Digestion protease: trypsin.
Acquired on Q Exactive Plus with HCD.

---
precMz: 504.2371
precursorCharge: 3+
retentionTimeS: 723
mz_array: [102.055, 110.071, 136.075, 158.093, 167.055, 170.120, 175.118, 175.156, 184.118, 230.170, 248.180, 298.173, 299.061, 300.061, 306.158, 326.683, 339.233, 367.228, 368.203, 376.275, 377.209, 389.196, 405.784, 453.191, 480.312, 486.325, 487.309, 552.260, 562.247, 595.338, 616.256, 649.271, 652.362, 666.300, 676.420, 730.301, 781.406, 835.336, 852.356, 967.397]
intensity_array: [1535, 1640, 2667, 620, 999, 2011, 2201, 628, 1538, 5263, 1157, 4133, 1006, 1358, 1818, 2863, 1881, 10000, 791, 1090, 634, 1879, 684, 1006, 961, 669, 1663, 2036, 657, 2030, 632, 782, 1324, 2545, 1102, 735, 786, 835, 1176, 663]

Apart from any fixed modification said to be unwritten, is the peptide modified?
Modified: yes (a TMT 6/10/11-plex tag on the N-terminus and oxidation on M8).

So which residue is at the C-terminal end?
Arginine [R].

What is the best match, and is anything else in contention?
(+229.16)-HLDGENYM(+15.99)MR (confidence 85%); else (+229.16)-HLDGENYMM(+15.99)R (confidence 15%)
These differ only in where the modification sits.

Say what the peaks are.
102.055 Imm-E | 110.071 Imm-H | 136.075 Imm-Y | 158.093 y1-NH3 | 175.118 y1 | 184.118 b1(2+) | 230.170 whole tag | 298.173 b3(2+) | 306.158 y2 | 326.683 b4(2+) | 339.233 a1 | 367.228 b1 | 389.196 y3-CH4SO | 453.191 y3 | 480.312 b2 | 552.260 y4-CH4SO | 595.338 b3 | 616.256 y4 | 652.362 b4 | 666.300 y5-CH4SO | 730.301 y5 | 781.406 b5 | 967.397 y8-CH4SO

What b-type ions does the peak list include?
b1, b2, b3, b4 and b5.